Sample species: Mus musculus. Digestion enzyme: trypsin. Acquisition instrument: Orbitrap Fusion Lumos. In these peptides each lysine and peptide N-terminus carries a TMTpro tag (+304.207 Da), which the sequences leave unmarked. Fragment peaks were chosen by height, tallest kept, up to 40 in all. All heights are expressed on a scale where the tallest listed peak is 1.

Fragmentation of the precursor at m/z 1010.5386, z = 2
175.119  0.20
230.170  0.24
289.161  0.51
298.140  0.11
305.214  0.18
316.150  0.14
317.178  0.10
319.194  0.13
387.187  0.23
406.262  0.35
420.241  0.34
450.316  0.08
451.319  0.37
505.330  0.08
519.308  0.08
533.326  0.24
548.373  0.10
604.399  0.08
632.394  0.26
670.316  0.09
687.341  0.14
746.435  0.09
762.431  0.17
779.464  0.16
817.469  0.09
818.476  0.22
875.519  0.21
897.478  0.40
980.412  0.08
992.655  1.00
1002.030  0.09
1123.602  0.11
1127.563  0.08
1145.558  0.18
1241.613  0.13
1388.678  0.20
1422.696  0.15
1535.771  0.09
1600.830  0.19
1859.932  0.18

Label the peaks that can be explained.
[(175.12, "y(1)"), (289.16, "y(2)"), (687.34, "y(6)"), (897.48, "y(8)"), (1127.56, "y(10)"), (1241.61, "y(11)"), (1388.68, "y(12)"), (1600.83, "y(14)"), (420.24, "b(1)"), (533.33, "b(2)"), (632.39, "b(3)"), (779.46, "b(4)"), (1123.60, "b(7)"), (670.32, "y(6)-NH3"), (505.33, "a(2)"), (604.40, "a(3)"), (1002.03, "precursor-NH3 2+"), (305.21, "cleaved tag")]

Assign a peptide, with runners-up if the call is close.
{"DLVFNTEPLPSVDNR": 0.99}

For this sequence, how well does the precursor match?
m/z (calc) = 1010.5372; error = +1.4 ppm.

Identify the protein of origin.
Ubiquitin carboxyl-terminal hydrolase 34 (Usp34, Q6ZQ93), residues 700 to 714.